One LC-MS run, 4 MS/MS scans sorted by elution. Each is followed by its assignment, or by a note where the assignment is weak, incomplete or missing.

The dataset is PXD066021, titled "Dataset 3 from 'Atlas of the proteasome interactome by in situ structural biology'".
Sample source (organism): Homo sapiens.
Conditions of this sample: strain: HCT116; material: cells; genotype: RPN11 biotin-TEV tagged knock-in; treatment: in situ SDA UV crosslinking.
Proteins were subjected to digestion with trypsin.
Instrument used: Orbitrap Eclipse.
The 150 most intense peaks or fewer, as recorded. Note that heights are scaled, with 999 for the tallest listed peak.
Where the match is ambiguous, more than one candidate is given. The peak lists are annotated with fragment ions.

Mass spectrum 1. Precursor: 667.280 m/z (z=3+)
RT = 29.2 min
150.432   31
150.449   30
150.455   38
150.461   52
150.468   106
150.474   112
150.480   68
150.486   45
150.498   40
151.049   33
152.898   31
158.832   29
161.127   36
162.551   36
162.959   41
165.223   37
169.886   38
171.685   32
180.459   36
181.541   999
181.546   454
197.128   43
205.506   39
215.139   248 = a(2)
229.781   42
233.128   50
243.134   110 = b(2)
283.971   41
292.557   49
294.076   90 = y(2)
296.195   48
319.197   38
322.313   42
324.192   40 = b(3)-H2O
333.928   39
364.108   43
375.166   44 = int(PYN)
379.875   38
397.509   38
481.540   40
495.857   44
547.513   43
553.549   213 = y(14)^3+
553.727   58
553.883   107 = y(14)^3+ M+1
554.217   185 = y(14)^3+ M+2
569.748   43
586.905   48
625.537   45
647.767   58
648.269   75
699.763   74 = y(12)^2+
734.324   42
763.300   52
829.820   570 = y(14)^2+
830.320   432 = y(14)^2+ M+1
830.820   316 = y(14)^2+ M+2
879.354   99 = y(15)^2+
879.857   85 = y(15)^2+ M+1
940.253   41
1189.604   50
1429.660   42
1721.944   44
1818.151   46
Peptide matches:
#1 EIVPYNMAHNAEHEAC(+57.02)D: more likely than not, 80%
Measured neutral mass: 1998.818 Da

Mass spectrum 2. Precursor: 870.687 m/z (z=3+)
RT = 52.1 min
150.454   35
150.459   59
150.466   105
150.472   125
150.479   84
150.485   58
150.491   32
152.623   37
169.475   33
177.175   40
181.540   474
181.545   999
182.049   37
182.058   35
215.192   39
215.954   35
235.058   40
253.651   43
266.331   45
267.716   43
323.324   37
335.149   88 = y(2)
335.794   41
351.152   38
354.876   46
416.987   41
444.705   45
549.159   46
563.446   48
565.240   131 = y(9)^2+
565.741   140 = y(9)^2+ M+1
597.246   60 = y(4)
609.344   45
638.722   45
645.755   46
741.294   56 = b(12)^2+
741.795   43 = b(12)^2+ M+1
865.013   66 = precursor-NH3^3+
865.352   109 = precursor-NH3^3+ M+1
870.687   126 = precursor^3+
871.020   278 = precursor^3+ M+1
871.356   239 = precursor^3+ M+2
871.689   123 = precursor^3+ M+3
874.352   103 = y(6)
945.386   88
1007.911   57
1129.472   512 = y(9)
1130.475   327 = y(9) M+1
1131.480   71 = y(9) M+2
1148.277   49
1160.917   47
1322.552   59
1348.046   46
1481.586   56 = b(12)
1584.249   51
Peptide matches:
#1 YDDM(+15.99)GPHIFQTC(+57.02)PSANYFDC(+57.02)R: highly likely, 85%
Chemical formula: C112H156N30O37S3; Measured neutral mass: 2609.039 Da

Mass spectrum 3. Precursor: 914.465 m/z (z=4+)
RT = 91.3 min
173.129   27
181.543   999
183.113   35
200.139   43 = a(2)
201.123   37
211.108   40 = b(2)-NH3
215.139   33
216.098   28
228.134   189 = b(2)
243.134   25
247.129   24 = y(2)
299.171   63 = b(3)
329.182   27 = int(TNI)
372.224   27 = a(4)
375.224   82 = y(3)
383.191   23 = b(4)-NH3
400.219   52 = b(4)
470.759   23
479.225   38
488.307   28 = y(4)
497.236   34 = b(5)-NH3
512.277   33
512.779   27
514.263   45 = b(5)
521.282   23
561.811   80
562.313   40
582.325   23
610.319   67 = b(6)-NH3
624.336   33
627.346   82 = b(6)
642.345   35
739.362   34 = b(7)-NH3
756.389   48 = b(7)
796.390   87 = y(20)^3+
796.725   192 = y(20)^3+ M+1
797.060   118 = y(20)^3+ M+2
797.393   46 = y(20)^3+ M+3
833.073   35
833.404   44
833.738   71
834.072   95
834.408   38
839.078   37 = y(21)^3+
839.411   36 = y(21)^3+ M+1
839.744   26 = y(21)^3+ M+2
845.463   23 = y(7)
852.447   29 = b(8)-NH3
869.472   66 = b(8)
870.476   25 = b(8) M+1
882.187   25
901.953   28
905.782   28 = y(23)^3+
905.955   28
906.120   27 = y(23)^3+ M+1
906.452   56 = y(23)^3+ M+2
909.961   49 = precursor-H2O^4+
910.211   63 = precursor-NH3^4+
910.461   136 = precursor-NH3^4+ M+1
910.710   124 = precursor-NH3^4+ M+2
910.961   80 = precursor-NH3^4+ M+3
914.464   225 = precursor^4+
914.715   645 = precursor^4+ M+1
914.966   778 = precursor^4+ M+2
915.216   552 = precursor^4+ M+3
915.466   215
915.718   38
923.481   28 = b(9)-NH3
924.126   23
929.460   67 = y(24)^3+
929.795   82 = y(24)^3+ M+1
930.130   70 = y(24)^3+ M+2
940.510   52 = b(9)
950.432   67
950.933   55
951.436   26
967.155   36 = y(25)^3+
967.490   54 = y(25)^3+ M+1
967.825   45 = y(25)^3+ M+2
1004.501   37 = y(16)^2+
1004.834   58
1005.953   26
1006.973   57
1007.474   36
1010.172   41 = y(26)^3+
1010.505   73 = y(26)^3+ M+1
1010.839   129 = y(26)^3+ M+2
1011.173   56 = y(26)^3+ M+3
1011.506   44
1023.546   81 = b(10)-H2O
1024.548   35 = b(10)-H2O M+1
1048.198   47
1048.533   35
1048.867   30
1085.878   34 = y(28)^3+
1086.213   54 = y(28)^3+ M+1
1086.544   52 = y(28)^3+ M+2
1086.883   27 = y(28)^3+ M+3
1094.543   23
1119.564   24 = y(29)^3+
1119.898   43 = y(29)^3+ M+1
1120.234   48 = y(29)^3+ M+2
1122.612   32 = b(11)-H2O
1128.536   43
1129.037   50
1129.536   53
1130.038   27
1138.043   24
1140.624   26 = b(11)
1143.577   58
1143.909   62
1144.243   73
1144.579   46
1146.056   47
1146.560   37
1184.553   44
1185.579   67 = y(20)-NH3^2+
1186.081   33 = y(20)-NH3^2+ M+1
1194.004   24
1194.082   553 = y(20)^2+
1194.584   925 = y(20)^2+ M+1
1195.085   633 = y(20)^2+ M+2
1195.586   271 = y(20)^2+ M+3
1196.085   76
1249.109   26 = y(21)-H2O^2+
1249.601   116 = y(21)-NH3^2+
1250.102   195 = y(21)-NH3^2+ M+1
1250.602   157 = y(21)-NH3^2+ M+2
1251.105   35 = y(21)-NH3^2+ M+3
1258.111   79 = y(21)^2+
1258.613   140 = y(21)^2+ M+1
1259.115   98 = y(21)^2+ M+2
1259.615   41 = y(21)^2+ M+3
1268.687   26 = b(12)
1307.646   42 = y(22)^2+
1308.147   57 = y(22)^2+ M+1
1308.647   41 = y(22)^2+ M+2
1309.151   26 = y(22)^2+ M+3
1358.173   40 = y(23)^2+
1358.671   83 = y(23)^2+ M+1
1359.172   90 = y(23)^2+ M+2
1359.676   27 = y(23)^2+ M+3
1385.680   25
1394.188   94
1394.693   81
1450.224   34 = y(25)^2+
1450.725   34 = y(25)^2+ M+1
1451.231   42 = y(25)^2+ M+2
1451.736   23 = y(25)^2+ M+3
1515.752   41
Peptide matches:
#1 LNATNIELATVQPGQN(-17.03)FHMFTKEELEEVIKDI: about even, 50%
#2 LNATNIELATVQPGQ(-17.03)NFHMFTKEELEEVIKDI: less likely, 20%
Measured neutral mass: 3653.831 Da

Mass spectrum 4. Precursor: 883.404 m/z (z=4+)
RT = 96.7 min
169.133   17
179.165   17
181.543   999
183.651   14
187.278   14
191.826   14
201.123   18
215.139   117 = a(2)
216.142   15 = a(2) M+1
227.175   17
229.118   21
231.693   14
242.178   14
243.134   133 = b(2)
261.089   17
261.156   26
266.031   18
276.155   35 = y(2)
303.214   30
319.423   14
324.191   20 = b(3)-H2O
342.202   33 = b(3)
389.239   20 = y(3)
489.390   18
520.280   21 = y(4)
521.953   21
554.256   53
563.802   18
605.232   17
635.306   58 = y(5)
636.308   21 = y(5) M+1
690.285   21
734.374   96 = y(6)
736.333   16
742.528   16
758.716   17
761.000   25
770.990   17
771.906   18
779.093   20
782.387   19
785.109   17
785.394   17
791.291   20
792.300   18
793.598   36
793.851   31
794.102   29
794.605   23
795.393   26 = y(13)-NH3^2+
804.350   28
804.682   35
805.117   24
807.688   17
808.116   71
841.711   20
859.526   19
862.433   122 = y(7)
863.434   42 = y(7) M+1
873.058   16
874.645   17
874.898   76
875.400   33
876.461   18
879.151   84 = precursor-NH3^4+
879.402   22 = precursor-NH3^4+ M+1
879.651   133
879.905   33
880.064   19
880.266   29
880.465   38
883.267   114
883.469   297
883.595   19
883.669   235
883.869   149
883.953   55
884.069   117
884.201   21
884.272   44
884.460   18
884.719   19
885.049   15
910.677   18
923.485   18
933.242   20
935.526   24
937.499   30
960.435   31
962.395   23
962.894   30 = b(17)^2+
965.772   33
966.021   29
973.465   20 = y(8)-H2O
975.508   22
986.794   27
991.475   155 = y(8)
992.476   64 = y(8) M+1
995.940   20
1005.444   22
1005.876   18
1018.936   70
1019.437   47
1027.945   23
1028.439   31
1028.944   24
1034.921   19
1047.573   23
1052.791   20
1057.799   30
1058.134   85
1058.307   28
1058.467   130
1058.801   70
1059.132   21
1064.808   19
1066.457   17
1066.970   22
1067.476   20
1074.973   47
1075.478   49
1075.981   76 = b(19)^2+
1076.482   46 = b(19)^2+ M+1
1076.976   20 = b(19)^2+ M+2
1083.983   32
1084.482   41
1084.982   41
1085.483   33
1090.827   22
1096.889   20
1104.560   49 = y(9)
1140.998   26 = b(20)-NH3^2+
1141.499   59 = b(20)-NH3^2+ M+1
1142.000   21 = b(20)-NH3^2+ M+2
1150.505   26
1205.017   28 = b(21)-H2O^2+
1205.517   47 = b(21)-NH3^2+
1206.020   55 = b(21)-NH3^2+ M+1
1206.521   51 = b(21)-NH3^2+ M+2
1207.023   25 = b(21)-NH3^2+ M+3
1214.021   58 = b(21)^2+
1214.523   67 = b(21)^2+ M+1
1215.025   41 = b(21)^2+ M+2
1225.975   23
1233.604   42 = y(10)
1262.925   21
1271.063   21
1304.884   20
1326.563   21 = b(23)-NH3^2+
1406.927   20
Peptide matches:
#1 EIVPYNMAHNAEHEACDLLM(+15.99)EIEQVDMLEK: more likely than not, 75%
#2 EIVPYNM(+15.99)AHNAEHEACDLLMEIEQVDMLEK: less likely, 15%
Measured neutral mass: 3529.587 Da